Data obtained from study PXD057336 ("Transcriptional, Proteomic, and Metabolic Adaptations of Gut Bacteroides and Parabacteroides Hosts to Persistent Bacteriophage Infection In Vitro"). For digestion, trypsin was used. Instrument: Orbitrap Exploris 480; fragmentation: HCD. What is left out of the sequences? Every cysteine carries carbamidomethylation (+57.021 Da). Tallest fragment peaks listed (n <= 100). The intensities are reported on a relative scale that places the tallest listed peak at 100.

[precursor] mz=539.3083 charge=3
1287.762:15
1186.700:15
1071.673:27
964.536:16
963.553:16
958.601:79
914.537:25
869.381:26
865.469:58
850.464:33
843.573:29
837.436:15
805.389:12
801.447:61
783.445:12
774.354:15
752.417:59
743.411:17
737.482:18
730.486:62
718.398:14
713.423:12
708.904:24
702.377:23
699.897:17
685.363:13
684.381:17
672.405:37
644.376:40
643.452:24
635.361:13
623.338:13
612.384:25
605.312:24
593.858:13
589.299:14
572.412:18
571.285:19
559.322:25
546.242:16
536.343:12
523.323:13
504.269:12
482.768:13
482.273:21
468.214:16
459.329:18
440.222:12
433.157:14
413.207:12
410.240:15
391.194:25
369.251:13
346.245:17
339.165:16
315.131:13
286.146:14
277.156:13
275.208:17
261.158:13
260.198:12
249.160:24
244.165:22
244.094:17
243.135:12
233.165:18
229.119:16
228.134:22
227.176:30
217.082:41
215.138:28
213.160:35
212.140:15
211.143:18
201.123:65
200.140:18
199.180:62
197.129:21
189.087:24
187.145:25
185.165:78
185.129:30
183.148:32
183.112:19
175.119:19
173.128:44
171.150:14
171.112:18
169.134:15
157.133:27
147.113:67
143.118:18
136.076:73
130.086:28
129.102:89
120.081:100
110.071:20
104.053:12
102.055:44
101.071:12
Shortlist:
  LYNPTIIEINNAIK: confident
PTMs: none; Molecular formula: C74H122N18O22; Monoisotopic mass: 1614.8981 Da; Mass error: +3.1 ppm; Intensity explained: 25%; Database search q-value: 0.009
Explained peaks: y1-H2O (129.102), Imm-Y (136.076), y1 (147.113), y7 (801.447), Imm-E (102.055), y6 (672.405), y1-NH3 (130.086), y8 (914.537), y5 (559.322), b3 (391.194), a2 (249.160), b6 (702.377), b5-H2O (571.285), y13-NH3(2+) (743.411), b6-H2O (684.381), b5 (589.299), b2 (277.156), b6-NH3 (685.363), y2 (260.198), y7-H2O (783.445)
Likely interfering peptide: LSETDIDLSALLAKK/3 at m/z 539.64, with b2 (201.123), y2 (275.208), y3 (346.245), y4 (459.329), b5 (546.242), y5 (572.412), y6 (643.452), y7 (730.486), b7 (774.354), y8 (843.573), y9 (958.601), y10 (1071.673), y11 (1186.700), y12 (1287.762)